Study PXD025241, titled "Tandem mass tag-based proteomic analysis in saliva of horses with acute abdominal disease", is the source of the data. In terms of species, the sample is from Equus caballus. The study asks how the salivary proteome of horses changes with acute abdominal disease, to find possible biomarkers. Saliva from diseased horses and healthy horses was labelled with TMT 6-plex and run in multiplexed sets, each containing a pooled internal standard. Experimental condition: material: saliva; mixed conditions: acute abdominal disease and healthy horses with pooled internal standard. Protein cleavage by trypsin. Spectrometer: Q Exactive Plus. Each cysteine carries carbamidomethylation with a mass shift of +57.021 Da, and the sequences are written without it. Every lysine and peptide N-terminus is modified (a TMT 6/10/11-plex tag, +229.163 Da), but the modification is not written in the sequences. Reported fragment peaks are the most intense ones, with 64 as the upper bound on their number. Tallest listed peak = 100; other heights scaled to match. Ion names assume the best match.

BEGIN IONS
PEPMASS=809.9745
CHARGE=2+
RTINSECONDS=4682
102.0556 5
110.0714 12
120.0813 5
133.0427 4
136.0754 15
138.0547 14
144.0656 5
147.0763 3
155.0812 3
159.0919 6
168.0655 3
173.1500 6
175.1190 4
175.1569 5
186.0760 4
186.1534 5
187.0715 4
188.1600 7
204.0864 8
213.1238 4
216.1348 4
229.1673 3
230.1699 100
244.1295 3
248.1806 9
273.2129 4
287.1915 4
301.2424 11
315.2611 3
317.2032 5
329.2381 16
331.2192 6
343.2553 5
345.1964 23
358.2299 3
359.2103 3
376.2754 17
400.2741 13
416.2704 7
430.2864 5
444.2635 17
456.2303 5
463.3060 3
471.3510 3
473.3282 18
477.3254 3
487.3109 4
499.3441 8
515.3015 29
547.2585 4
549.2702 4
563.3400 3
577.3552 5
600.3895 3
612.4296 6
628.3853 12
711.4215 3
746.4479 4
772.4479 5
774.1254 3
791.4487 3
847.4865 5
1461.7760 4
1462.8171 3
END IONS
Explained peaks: 376.2754 = y1, 473.3282 = y2, 847.4865 = y5, 329.2381 = b1, 400.2741 = b2, 499.3441 = b3, 612.4296 = b4, 301.2424 = a1, 471.3510 = a3, 133.0427 = imm(C(cam)), 136.0754 = imm(Y), 230.1699 = whole tag
Assignment: VAVLCPYNPK
How sure: almost certain, 99%
PTMs: only the fixed ones | Theoretical neutral mass: 1617.9318 Da | Error: +1.6 ppm | Stretches of unproven order: P6-N8